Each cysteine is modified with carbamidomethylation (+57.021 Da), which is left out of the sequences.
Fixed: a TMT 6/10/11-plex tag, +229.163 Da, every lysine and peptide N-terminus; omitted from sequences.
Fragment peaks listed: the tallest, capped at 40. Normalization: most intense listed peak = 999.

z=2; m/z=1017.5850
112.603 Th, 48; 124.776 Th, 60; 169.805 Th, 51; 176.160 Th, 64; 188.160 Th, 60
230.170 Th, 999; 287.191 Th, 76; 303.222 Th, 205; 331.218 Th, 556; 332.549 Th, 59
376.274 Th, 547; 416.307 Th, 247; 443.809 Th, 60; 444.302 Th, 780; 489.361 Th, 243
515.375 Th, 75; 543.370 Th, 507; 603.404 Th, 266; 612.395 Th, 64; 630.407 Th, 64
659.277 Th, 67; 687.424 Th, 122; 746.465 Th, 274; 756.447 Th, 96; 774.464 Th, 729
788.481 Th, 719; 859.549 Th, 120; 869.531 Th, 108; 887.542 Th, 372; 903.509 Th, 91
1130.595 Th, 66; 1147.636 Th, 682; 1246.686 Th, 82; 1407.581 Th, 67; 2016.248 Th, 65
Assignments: 376.274 [y1]; 489.361 [y2]; 603.404 [y3]; 788.481 [y5]; 903.509 [y6]; 1147.636 [y8]; 331.218 [b1]; 444.302 [b2]; 543.370 [b3]; 630.407 [b4]; 687.424 [b5]; 774.464 [b6]; 887.542 [b7]; 1246.686 [b10]; 1130.595 [y8-NH3]; 612.395 [b4-H2O]; 756.447 [b6-H2O]; 869.531 [b7-H2O]; 303.222 [a1]; 416.307 [a2]; 515.375 [a3]; 746.465 [a6]; 859.549 [a7]; 659.277 [int(PFDGQN)]; 230.170 [cleaved tag]
Putative peptide: TLVSGSLPFDGQNLK
Confidence in the match: 99%
Formula: C86[13C]8H154N20[15N]2O27
Error: -0.4 ppm
Order not fixed by the main ion series: P8-F9, G11-Q12

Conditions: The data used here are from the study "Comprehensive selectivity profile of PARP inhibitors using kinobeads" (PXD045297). This sample is of Homo sapiens origin. The protease here was trypsin.